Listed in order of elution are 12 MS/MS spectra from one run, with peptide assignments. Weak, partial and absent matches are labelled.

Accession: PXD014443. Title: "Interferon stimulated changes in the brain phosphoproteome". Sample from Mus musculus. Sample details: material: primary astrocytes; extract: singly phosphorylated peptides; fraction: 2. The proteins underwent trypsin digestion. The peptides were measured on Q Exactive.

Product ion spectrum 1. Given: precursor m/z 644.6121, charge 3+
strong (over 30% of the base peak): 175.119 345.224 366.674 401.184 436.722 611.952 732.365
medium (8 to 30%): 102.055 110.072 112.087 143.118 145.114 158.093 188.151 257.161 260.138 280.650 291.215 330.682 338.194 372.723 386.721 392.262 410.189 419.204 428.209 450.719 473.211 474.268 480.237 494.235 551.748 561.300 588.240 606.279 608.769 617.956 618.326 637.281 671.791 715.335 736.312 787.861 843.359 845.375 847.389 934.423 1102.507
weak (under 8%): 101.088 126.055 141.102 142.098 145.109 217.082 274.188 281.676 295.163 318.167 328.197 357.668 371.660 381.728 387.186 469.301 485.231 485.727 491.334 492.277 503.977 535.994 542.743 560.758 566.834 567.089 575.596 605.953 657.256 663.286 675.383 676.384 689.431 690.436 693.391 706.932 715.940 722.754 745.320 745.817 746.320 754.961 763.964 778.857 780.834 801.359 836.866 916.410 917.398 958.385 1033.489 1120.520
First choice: [iTRAQ4plex]-DSGRGDS[Phospho]VSDNGSEAVR
Estimated confidence: very strong
Theoretical neutral mass: 1930.8140 Da | Error: +0.3 ppm | Residues the ladder does not order: S2-R4, G5-D6
Peak annotations: 102.06 (imm. E); 112.09 (imm. R-NH3); 145.11 (cleaved tag); 158.09 (y1-NH3); 175.12 (y1); 217.08 (int(SE)); 257.16 (y2-NH3); 260.14 (b1); 274.19 (y2); 280.65 (b4++); 328.20 (y3-NH3); 345.22 (y3); 357.67 (b6-H2O++); 366.67 (b6++); 387.19 (int(SEAV)); 401.18 (b7-H3PO4++); 450.72 (b8-H3PO4++); 474.27 (y4); 494.24 (b9-H3PO4++); 551.75 (b10-H3PO4++); 561.30 (y5); 608.77 (b11-H3PO4++); 611.95 (precursor-H3PO4+++); 618.33 (y6); 637.28 (b12-H3PO4++); 715.34 (y7-NH3); 732.37 (y7); 745.32 (b14-H3PO4++); 745.82 (b14-H3PO4++ iso1); 746.32 (b14-H3PO4++ iso2); 780.83 (b15-H3PO4++); 787.86 (y16-H3PO4++); 801.36 (b7-H3PO4); 847.39 (y8); 916.41 (y9-H2O); 917.40 (y9-NH3); 934.42 (y9); 1033.49 (y10)

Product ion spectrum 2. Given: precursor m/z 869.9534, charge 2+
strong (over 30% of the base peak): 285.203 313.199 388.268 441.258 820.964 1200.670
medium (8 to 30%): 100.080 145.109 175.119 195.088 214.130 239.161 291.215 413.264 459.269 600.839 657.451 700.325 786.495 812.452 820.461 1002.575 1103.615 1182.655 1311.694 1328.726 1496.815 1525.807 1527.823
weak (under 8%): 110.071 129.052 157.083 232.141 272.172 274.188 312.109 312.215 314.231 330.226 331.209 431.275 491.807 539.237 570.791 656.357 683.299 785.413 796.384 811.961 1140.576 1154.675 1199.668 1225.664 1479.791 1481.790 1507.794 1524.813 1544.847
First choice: [iTRAQ4plex]-S[Phospho]VQPTSEERIPK[iTRAQ4plex]
Estimated confidence: very strong
Theoretical neutral mass: 1737.8906 Da | Error: +0.9 ppm | Residues the ladder does not order: S6-E7, R9-I10
Peak annotations: 145.11 (cleaved tag); 274.19 (y1-NH3); 291.22 (y1); 312.11 (b1); 313.20 (b2-H3PO4); 388.27 (y2); 441.26 (b3-H3PO4); 539.24 (b3); 570.79 (b9-H3PO4++); 600.84 (y9++); 656.36 (y10-NH3++); 657.45 (y4); 700.33 (int(PTSEER)); 786.50 (y5); 820.96 (precursor-H3PO4++); 1002.58 (y7); 1103.62 (y8); 1140.58 (b9-H3PO4); 1182.66 (y9-H2O); 1200.67 (y9); 1311.69 (y10-NH3); 1328.73 (y10)

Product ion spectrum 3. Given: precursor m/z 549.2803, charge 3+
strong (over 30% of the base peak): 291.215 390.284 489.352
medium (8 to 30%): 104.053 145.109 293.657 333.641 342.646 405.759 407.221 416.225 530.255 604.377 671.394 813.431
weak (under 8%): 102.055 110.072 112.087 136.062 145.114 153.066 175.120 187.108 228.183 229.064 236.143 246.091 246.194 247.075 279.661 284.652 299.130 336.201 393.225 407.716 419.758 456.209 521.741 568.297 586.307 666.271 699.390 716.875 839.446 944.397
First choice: [iTRAQ4plex]-S[Phospho]RESLNMDVVK[iTRAQ4plex]
Estimated confidence: strong
Alternative assignments: [iTRAQ4plex]-SRES[Phospho]LNMDVVK[iTRAQ4plex] [very weak]
The site of the modification is ambiguous.
Theoretical neutral mass: 1644.8150 Da | Error: +2.5 ppm | Residues the ladder does not order: S1-E3, L5-N6
Peak annotations (top candidate): 102.06 (imm. E); 104.05 (imm. M); 112.09 (imm. R-NH3); 145.11 (cleaved tag); 246.09 (int(NM)); 247.08 (int(MD)); 291.22 (y1); 293.66 (b4-H3PO4++); 299.13 (b3++); 333.64 (b4-H2O++); 342.65 (b4++); 390.28 (y2); 407.22 (b6-H3PO4++); 416.23 (y6-H2O++); 456.21 (b6++); 489.35 (y3); 530.26 (b8-H3PO4++); 586.31 (b4-H3PO4); 604.38 (y4); 666.27 (b4-H2O); 699.39 (b5-H3PO4); 813.43 (b6-H3PO4)

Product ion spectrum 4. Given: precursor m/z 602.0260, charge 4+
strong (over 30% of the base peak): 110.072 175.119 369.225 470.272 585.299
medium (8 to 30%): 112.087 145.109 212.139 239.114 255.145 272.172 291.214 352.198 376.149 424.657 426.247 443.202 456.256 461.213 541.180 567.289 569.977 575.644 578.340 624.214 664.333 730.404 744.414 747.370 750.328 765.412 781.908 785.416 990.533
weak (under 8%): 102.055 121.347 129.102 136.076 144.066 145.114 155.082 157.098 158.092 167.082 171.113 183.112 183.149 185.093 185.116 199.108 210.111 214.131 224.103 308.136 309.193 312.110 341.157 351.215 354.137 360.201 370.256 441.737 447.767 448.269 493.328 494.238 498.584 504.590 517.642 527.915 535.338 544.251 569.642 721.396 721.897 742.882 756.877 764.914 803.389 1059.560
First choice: [iTRAQ4plex]-S[Phospho]GGDTHS[Phospho]PPRGLGPSIDTPPR
Estimated confidence: very strong
Theoretical neutral mass: 2404.0696 Da | Error: +2.2 ppm | Residues the ladder does not order: G2-D4, T5-S7, P8-G13, S15-I16
Peak annotations: 110.07 (imm. H); 112.09 (imm. R-NH3); 145.11 (cleaved tag); 155.08 (int(GP)); 157.10 (int(PS-CO)); 158.09 (y1-NH3); 167.08 (int(PS-H2O)); 171.11 (int(GL)); 175.12 (y1); 185.09 (int(PS)); 185.12 (y3++); 199.11 (int(TP)); 214.13 (int(RG)); 239.11 (int(TH)); 255.15 (y2-NH3); 272.17 (y2); 312.11 (b1); 341.16 (b6-H3PO4++); 351.22 (y3-H2O); 352.20 (y3-NH3); 369.23 (y3); 424.66 (b7-H3PO4++); 441.74 (y8++); 443.20 (b4-H3PO4); 470.27 (y4); 541.18 (b4); 544.25 (b5-H3PO4); 567.29 (y5-H2O); 578.34 (int(PPRGLG)); 585.30 (y5); 624.21 (b5-H2O); 721.40 (y14-H2O++); 721.90 (y14-NH3++); 730.40 (y14++); 764.91 (y15-H3PO4++); 785.42 (y7)

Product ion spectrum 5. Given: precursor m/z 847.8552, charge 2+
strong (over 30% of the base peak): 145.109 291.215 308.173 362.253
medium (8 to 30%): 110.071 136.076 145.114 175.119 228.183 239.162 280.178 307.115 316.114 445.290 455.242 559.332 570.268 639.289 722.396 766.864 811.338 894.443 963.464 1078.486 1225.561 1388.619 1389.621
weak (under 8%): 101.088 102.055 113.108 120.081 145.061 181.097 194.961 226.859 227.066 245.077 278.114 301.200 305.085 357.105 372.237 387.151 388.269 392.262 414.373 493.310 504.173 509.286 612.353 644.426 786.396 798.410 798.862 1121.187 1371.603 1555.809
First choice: [iTRAQ4plex]-YFDS[Phospho]GDYNM[Oxidation]AK[iTRAQ4plex]
Estimated confidence: very strong
Theoretical neutral mass: 1693.6939 Da | Error: +1.2 ppm | Residues the ladder does not order: S4-D6, Y7-N8
Peak annotations: 120.08 (imm. F); 136.08 (imm. Y); 145.11 (cleaved tag); 280.18 (a1); 291.22 (y1); 308.17 (b1); 362.25 (y2); 445.29 (y3-CH4SO); 455.24 (b2); 509.29 (y3); 559.33 (y4-CH4SO); 570.27 (b3); 639.29 (b4-H3PO4); 722.40 (y5-CH4SO); 786.40 (y5); 798.86 (precursor-H3PO4++); 811.34 (b6-H3PO4); 894.44 (y7-CH4SO)

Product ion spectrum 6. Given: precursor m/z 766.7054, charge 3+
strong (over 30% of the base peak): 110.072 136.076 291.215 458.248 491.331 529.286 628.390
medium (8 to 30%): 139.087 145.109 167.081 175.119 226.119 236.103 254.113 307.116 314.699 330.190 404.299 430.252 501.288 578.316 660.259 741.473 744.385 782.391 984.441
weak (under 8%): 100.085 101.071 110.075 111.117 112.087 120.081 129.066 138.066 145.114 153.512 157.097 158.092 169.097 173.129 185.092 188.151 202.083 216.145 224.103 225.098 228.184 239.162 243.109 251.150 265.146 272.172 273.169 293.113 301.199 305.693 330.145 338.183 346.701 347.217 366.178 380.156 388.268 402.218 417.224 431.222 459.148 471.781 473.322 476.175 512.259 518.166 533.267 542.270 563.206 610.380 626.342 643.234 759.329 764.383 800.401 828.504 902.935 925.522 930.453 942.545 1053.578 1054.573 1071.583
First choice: [iTRAQ4plex]-AGGQAPSSPS[Phospho]YENSLHSLK[iTRAQ4plex]
Estimated confidence: weak
Alternative assignments: [iTRAQ4plex]-AGGQAPSS[Phospho]PSYENSLHSLK[iTRAQ4plex] [weak]
The site of the modification is ambiguous.
Peak annotations (top candidate): 101.07 (imm. Q); 110.07 (imm. H); 136.08 (imm. Y); 145.11 (cleaved tag); 157.10 (int(PS-CO)); 167.08 (int(PS-H2O)); 169.10 (int(AP)); 185.09 (int(PS)); 188.15 (a1); 202.08 (int(NS)); 216.15 (b1); 225.10 (int(HS)); 243.11 (int(GGQ)); 251.15 (int(LH)); 273.17 (b2); 291.22 (y1); 293.11 (int(YE)); 305.69 (y4-H2O++); 314.70 (y4++); 330.19 (b3); 338.18 (int(SLH)); 404.30 (y2); 430.25 (a4); 458.25 (b4); 471.78 (y7++); 473.32 (y3-H2O); 491.33 (y3); 501.29 (a5); 512.26 (b5-NH3); 529.29 (b5); 610.38 (y4-H2O); 626.34 (b6); 628.39 (y4); 741.47 (y5); 744.39 (y12-H3PO4++); 782.39 (b8-H2O); 800.40 (b8); 828.50 (y6); 925.52 (y7-NH3); 942.55 (y7); 1053.58 (y8-H2O); 1054.57 (y8-NH3); 1071.58 (y8)

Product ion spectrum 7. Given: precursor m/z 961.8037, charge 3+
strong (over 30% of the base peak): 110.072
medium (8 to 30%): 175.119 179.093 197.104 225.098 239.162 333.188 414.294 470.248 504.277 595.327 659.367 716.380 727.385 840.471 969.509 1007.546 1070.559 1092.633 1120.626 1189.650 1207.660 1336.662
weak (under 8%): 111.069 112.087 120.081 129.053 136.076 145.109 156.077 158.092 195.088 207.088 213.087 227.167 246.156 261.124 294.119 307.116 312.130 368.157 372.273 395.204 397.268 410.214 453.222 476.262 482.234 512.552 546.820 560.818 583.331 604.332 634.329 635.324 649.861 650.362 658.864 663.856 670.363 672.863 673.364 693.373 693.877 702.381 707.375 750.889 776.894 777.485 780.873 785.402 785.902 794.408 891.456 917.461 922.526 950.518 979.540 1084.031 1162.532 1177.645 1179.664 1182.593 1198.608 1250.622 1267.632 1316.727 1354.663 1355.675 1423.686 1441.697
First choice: [iTRAQ4plex]-LRPYFEGLSHSSS[Phospho]QTEIGSIHSAR
Estimated confidence: weak
Alternative assignments: [iTRAQ4plex]-LRPYFEGLSHSS[Phospho]SQTEIGSIHSAR [weak]; [iTRAQ4plex]-LRPYFEGLSHS[Phospho]SSQTEIGSIHSAR [very weak]
The site of the modification is ambiguous.
Peak annotations (top candidate): 110.07 (imm. H); 112.09 (imm. R-NH3); 120.08 (imm. F); 136.08 (imm. Y); 145.11 (cleaved tag); 158.09 (y1-NH3); 175.12 (y1); 197.10 (int(SH-CO)); 207.09 (int(SH-H2O)); 225.10 (int(SH)); 246.16 (y2); 261.12 (int(PY)); 294.12 (int(SHS-H2O)); 312.13 (int(SHS)); 333.19 (y3); 395.20 (int(GLSH)); 397.27 (b2-NH3); 414.29 (b2); 453.22 (y4-NH3); 470.25 (y4); 504.28 (b7++); 560.82 (b8++); 583.33 (y5); 595.33 (b9-H2O++); 604.33 (b9++); 634.33 (y12-H3PO4++); 663.86 (b10-H2O++); 670.36 (y6); 672.86 (b10++); 673.36 (b10++ iso1); 707.38 (b11-H2O++); 716.38 (b11++); 727.39 (y7); 750.89 (b12-H2O++); 794.41 (b13-H3PO4++); 840.47 (y8); 922.53 (a6); 950.52 (b6); 969.51 (y9); 1007.55 (b7); 1070.56 (y10); 1092.63 (a8); 1120.63 (b8); 1179.66 (a9); 1189.65 (b9-H2O); 1198.61 (y11); 1207.66 (b9); 1267.63 (y12-H3PO4); 1354.66 (y13-H3PO4); 1441.70 (y14-H3PO4)

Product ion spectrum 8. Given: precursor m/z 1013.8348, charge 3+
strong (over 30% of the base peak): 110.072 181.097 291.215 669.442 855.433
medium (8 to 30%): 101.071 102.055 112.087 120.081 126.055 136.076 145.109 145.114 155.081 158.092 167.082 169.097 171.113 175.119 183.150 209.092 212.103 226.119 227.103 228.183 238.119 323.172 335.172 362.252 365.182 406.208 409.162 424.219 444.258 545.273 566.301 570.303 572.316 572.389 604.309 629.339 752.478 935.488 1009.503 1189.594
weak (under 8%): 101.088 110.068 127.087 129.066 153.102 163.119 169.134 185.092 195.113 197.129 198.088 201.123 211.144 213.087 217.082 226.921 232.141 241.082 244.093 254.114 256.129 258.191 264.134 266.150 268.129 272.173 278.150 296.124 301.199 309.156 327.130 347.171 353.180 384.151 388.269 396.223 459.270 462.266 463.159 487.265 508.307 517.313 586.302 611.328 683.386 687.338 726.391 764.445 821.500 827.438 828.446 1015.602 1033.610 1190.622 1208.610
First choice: [iTRAQ4plex]-LGEQGPEPGPTPPQTPT[Phospho]PPST[Phospho]PPLAK[iTRAQ4plex]
Estimated confidence: weak
Alternative assignments: [iTRAQ4plex]-LGEQGPEPGPTPPQT[Phospho]PTPPST[Phospho]PPLAK[iTRAQ4plex] [very weak]
The site of the modification is ambiguous.
Peak annotations (top candidate): 101.07 (imm. Q); 102.06 (imm. E); 145.11 (cleaved tag); 238.12 (int(GPT-H2O)); 256.13 (int(GPT)); 258.19 (b1); 291.22 (y1); 323.17 (int(PPQ)); 353.18 (int(PGPT)); 362.25 (y2); 424.22 (int(TPPQ)); 444.26 (b3); 463.16 (int(T[Phospho]PPS)); 517.31 (y9-H3PO4++); 566.30 (y9++); 572.32 (b4); 572.39 (y4); 611.33 (b5-H2O); 629.34 (b5); 669.44 (y5); 726.39 (b6); 752.48 (y6-H3PO4); 827.44 (a7); 855.43 (b7); 1009.50 (b9); 1033.61 (y9-H3PO4); 1189.59 (b11-H2O)

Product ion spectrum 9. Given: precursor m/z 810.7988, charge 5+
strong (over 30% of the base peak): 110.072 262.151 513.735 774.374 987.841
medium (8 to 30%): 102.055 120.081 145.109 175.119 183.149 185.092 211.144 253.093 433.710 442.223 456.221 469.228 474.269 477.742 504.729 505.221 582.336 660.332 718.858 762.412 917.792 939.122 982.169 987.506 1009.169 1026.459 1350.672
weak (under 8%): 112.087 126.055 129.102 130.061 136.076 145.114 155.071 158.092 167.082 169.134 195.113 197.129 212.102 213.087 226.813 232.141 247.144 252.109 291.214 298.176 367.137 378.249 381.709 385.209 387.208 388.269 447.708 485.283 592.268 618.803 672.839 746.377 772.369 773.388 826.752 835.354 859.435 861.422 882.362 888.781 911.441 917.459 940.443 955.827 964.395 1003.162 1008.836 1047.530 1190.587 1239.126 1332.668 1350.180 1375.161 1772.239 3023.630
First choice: [iTRAQ4plex]-SLEGENHDPLSSVVK[iTRAQ4plex]EEQM[Oxidation]AESK[iTRAQ4plex]LENESQDSR
Estimated confidence: strong
Theoretical neutral mass: 4048.9497 Da | Error: +2.0 ppm | Residues the ladder does not order: L2-E3, G4-E5, P9-L10, S11-E21, S22-L24, N26-E27, S28-D30
Peak annotations: 102.06 (imm. E); 110.07 (imm. H); 112.09 (imm. R-NH3); 145.11 (cleaved tag); 158.09 (y1-NH3); 175.12 (y1); 183.15 (int(PL-CO)); 185.09 (int(DP-CO)); 211.14 (int(PL)); 213.09 (int(DP)); 232.14 (b1); 252.11 (int(NH)); 253.09 (int(HD)); 262.15 (y2); 298.18 (int(PLS)); 367.14 (int(NHD)); 385.21 (int(PLSS)); 447.71 (b7-NH3++); 456.22 (b7++); 474.27 (b3); 504.73 (b8-H2O++); 505.22 (b8-NH3++); 513.74 (b8++); 592.27 (y5); 618.80 (b10++); 660.33 (b5); 718.86 (y11++); 746.38 (a6); 774.37 (b6); 835.35 (y7); 911.44 (b7); 964.40 (y8); 1008.84 (y24+++); 1009.17 (y24+++ iso1); 1026.46 (b8)

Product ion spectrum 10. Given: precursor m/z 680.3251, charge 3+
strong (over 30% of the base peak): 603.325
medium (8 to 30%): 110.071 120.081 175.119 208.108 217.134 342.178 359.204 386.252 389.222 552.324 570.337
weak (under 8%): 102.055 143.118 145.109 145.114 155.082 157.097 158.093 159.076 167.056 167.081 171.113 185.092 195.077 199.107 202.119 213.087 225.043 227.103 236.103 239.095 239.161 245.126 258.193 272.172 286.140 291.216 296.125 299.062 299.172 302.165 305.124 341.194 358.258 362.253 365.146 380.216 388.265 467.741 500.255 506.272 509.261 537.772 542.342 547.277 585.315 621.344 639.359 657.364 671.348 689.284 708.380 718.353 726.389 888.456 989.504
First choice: [iTRAQ4plex]-LQPSSS[Phospho]PETGLDPFPSR
Estimated confidence: strong
Theoretical neutral mass: 2037.9530 Da | Error: +0.2 ppm | Residues the ladder does not order: P3-S4, S6-E8, G10-L11, P15-S16
Peak annotations: 102.06 (imm. E); 120.08 (imm. F); 143.12 (int(GL-CO)); 145.11 (cleaved tag); 157.10 (int(PS-CO)); 158.09 (y1-NH3); 159.08 (int(TG)); 167.08 (int(PS-H2O)); 171.11 (int(GL)); 175.12 (y1); 185.09 (int(PS)); 199.11 (int(PE-CO)); 213.09 (int(DP)); 227.10 (int(PE)); 245.13 (y2-NH3); 258.19 (b1); 286.14 (int(GLD)); 302.17 (y5++); 341.19 (y3-H2O); 342.18 (y3-NH3); 358.26 (a2); 359.20 (y3); 386.25 (b2); 506.27 (y4); 542.34 (a4); 552.32 (b4-H2O); 570.34 (b4); 585.32 (y5-H2O); 603.33 (y5); 639.36 (b5-H2O); 657.36 (b5); 718.35 (y6); 726.39 (b6-H3PO4); 888.46 (y8); 989.50 (y9)

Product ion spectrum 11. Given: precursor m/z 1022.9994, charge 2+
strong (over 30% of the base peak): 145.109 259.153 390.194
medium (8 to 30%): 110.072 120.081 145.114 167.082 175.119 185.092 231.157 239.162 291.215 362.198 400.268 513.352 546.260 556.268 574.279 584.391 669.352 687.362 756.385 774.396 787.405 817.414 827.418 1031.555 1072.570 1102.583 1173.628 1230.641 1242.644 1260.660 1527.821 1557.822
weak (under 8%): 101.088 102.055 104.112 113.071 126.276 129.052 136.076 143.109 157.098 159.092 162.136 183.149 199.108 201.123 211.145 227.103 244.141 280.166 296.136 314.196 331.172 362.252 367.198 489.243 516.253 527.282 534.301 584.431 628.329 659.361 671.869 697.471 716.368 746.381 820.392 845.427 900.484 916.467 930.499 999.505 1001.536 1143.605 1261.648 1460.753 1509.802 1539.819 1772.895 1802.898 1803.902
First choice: [iTRAQ4plex]-NMPSLSAATLASLGGTSS[Phospho]R
Estimated confidence: strong
Alternative assignments: [iTRAQ4plex]-NMPSLSAATLASLGGTS[Phospho]SR [very weak]
The site of the modification is ambiguous.
Theoretical neutral mass: 2043.9782 Da | Error: +3.0 ppm | Residues the ladder does not order: P3-S4, T9-S18
Peak annotations (top candidate): 145.11 (cleaved tag); 157.10 (int(PS-CO)); 167.08 (int(PS-H2O)); 175.12 (y1); 185.09 (int(PS)); 201.12 (int(SL)); 231.16 (a1); 244.14 (y2-H3PO4); 259.15 (b1); 331.17 (y3-H3PO4); 362.20 (a2); 390.19 (b2); 489.24 (y5-H3PO4); 527.28 (int(PSLSAA)); 546.26 (y6-H3PO4); 556.27 (b4-H2O); 574.28 (b4); 669.35 (b5-H2O); 687.36 (b5); 746.38 (y8-H3PO4); 756.39 (b6-H2O); 774.40 (b6); 817.41 (y9-H3PO4); 827.42 (b7-H2O); 845.43 (b7); 916.47 (b8); 930.50 (y10-H3PO4); 999.51 (b9-H2O); 1031.56 (y11-H3PO4); 1102.58 (y12-H3PO4); 1173.63 (y13-H3PO4); 1260.66 (y14-H3PO4); 1557.82 (y17-H3PO4); 1772.90 (b18-H3PO4)

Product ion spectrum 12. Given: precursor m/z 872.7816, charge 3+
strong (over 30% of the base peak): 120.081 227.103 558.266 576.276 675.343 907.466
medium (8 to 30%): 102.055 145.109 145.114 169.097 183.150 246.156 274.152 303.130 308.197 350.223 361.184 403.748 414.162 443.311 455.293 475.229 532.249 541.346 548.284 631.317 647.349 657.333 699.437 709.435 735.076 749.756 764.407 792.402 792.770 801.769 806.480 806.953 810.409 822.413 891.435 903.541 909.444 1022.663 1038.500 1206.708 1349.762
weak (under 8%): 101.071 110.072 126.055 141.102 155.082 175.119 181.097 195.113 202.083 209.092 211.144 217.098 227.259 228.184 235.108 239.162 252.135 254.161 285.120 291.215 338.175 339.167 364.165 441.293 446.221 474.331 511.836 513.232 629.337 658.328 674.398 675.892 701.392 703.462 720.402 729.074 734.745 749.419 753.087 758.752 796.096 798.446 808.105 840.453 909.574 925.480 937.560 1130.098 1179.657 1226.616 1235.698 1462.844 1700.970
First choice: [iTRAQ4plex]-ESNTVFSFLGLK[iTRAQ4plex]PRPAS[Phospho]TAEP
Estimated confidence: moderate
Alternative assignments: [iTRAQ4plex]-ESNTVFSFLGLK[iTRAQ4plex]PRPAST[Phospho]AEP [very weak]
The site of the modification is ambiguous.
Peak annotations (top candidate): 102.06 (imm. E); 120.08 (imm. F); 141.10 (int(PA-CO)); 145.11 (cleaved tag); 169.10 (int(PA)); 202.08 (int(SN)); 217.10 (int(FS-H2O)); 227.10 (y2-H2O); 235.11 (int(FS)); 246.16 (a1); 254.16 (int(PR)); 274.15 (b1); 285.12 (int(SNT-H2O)); 303.13 (int(SNT)); 361.18 (b2); 443.31 (int(GLK[iTRAQ4plex])); 475.23 (b3); 548.28 (a4); 558.27 (b4-H2O); 576.28 (b4); 647.35 (a5); 657.33 (b5-H2O); 675.34 (b5); 810.41 (y8-H3PO4); 822.41 (b6); 891.44 (b7-H2O); 907.47 (y9-H3PO4); 909.44 (b7); 1038.50 (b8-H2O); 1179.66 (y10-H3PO4); 1226.62 (b10); 1349.76 (y12-H3PO4); 1462.84 (y13-H3PO4)